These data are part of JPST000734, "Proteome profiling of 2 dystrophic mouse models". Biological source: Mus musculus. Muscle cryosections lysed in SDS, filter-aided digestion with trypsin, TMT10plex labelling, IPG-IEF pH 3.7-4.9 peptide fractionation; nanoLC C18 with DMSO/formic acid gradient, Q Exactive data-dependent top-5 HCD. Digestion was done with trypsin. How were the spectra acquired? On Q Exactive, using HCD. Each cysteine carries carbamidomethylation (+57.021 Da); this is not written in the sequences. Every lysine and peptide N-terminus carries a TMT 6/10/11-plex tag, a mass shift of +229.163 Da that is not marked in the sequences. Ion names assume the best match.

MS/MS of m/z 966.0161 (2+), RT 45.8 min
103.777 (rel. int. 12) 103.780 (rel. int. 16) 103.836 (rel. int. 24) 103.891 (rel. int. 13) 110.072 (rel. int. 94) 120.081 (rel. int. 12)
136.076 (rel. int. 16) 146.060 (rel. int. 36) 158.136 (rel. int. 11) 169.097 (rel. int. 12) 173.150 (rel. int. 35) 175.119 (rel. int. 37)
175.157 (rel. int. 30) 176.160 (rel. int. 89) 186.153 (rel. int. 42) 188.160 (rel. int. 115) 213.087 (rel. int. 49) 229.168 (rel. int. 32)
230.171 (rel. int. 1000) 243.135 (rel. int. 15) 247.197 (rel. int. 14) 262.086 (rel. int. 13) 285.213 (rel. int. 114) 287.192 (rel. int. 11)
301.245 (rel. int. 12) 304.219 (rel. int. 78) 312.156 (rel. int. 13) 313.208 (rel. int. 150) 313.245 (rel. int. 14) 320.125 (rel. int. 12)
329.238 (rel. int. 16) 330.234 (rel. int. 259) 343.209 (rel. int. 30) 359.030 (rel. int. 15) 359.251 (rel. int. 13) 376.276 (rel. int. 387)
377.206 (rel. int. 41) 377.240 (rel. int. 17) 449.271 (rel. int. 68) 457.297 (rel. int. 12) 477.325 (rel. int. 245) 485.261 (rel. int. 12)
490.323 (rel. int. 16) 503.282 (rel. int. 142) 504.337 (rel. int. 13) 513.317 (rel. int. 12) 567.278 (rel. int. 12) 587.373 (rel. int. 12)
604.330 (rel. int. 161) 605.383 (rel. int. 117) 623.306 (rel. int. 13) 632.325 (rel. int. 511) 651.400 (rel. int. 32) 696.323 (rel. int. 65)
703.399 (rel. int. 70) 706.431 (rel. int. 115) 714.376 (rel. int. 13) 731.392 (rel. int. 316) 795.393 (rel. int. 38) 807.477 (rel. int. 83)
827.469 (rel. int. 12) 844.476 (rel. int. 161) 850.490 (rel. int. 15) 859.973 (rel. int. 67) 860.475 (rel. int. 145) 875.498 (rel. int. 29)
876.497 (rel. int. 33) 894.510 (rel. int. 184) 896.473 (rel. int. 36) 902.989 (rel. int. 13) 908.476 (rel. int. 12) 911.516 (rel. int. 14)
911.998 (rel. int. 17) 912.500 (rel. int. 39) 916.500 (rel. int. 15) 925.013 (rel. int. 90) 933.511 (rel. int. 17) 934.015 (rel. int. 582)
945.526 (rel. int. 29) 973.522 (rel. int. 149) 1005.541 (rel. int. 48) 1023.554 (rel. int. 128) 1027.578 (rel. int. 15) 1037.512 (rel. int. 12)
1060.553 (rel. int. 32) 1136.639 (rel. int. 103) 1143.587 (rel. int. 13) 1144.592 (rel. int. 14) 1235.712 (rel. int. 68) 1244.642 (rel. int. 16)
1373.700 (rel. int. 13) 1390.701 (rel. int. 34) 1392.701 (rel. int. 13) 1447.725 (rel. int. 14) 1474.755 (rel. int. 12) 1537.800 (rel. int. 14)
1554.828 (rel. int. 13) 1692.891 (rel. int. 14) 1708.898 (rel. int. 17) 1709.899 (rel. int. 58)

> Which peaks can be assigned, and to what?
[(376.276, "y1 +K"), (477.325, "y2 +T"), (605.383, "y3 +Q"), (706.431, "y4 +T"), (807.477, "y5 +T"), (894.510, "y6 +S"), (1023.554, "y7 +E"), (1136.639, "y8 +L"), (1235.712, "y9 +V"), (1554.828, "y11 +W(kyn)E"), (377.206, "b1 +M(ox)"), (567.278, "b2 +W(kyn)"), (696.323, "b3 +E"), (795.393, "b4 +V"), (908.476, "b5 +L"), (1037.512, "b6 +E"), (359.251, "y1-NH3"), (587.373, "y3-H2O"), (876.497, "y6-H2O"), (1005.541, "y7-H2O"), (1537.800, "y11-NH3"), (503.282, "b2-CH4SO"), (632.325, "b3-CH4SO"), (731.392, "b4-CH4SO"), (844.476, "b5-CH4SO"), (973.522, "b6-CH4SO"), (1060.553, "b7-CH4SO"), (1390.701, "b10-CH4SO"), (934.015, "parent-CH4SO++"), (230.171, "whole tag")]

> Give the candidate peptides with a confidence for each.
{"M(ox)W(kyn)EVLESTTQTK": "high"}

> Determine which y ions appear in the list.
y1, y2, y3, y4, y5, y6, y7, y8, y9 and y11.

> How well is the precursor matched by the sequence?
The theoretical value, m/z 966.0134, yields a relative error of +2.8 ppm.

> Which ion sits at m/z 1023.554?
The peak at m/z 1023.554 belongs to y7, i.e. the last 7 residues (ESTTQTK), charge 1+.